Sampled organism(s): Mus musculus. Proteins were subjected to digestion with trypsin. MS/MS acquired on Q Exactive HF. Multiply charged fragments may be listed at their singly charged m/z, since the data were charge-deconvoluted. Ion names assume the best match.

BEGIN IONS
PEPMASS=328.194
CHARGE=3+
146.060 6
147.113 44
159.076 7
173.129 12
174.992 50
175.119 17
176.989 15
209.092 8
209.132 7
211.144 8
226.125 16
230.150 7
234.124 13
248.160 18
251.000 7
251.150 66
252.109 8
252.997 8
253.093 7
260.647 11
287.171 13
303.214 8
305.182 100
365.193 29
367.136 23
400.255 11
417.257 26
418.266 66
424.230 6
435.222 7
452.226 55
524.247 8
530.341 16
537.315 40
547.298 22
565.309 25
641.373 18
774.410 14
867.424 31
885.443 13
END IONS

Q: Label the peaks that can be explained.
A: [(147.113, "y(1) +K"), (248.160, "y(2) +T"), (305.182, "y(3) +G"), (418.266, "y(4) +I"), (251.150, "b(2) +LH"), (365.193, "b(3) +N"), (452.226, "b(4) +S"), (565.309, "b(5) +L"), (230.150, "y(2)-H2O"), (287.171, "y(3)-H2O"), (400.255, "y(4)-H2O"), (547.298, "b(5)-H2O"), (424.230, "a(4)"), (537.315, "a(5)"), (159.076, "GT internal"), (252.109, "HN internal")]

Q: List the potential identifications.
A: LHNSLIGTK - very high

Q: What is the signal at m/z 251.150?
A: The peak at m/z 251.150 is assigned to b(2), which represents the first 2 residues (LH), charge 1+.